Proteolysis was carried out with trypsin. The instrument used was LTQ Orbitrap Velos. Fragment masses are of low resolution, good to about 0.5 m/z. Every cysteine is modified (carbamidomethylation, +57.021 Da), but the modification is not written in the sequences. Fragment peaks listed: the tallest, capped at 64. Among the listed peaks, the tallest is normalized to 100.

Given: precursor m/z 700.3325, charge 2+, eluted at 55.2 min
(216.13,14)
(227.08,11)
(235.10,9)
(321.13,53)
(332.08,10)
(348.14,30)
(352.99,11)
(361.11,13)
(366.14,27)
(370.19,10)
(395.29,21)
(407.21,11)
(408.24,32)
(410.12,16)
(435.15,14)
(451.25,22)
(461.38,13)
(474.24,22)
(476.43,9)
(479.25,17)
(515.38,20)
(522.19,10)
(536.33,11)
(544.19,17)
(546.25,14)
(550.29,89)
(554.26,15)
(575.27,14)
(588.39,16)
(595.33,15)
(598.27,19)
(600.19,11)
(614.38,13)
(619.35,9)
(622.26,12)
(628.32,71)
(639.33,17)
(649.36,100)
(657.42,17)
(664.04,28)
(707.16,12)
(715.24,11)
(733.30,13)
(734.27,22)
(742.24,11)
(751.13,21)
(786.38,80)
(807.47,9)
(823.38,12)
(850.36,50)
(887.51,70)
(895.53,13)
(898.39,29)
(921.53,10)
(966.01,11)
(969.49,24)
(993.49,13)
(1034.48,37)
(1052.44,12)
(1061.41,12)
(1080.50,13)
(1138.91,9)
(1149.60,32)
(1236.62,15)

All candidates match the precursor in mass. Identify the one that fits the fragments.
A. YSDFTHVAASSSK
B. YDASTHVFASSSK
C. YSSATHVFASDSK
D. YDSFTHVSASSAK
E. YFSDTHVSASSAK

The peptide is YSDFTHVAASSSK (A).

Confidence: 0.99
Identified fragments: 321.13: y(3) +SSK, 408.24: y(4) +S, 479.25: y(5) +A, 550.29: y(6) +A, 649.36: y(7) +V, 786.38: y(8) +H, 887.51: y(9) +T, 1034.48: y(10) +F, 1149.60: y(11) +D, 575.27: y(11)(2+), 1236.62: y(12) +S, 366.14: b(3) +YSD, 614.38: b(5) +FT, 850.36: b(7) +HV, 921.53: b(8) +A, 216.13: y(2)-H2O, 348.14: b(3)-H2O, 733.30: b(6)-H2O, 1061.41: b(10)-H2O